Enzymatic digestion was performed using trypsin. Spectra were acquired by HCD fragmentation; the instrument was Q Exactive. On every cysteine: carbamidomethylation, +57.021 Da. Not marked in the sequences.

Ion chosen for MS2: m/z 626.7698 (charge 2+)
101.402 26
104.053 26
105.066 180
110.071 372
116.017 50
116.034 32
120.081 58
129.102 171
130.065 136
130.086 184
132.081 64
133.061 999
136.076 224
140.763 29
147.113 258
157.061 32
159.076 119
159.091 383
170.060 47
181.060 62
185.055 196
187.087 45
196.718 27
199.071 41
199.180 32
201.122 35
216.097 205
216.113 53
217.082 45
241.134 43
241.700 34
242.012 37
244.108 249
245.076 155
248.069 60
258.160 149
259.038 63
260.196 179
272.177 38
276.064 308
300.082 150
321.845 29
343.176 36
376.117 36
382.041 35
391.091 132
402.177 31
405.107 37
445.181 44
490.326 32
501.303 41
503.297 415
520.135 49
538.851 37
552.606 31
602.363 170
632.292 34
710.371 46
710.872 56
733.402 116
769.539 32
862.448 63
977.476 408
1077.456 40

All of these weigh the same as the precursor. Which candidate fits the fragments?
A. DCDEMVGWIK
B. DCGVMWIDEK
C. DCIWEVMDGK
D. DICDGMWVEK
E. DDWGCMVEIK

A, which is DCDEMVGWIK.

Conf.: very high, 99%
Interpreted peaks: 147.113 y1 +K, 260.196 y2 +I, 503.297 y4 +GW, 602.363 y5 +V, 733.402 y6 +M, 862.448 y7 +E, 977.476 y8 +D, 276.064 b2 +DC, 391.091 b3 +D, 520.135 b4 +E, 129.102 y1-H2O, 130.086 y1-NH3, 248.069 a2, 343.176 internal VGW, 376.117 internal DEM, 405.107 internal CDE, 104.053 immonium M, 159.091 immonium W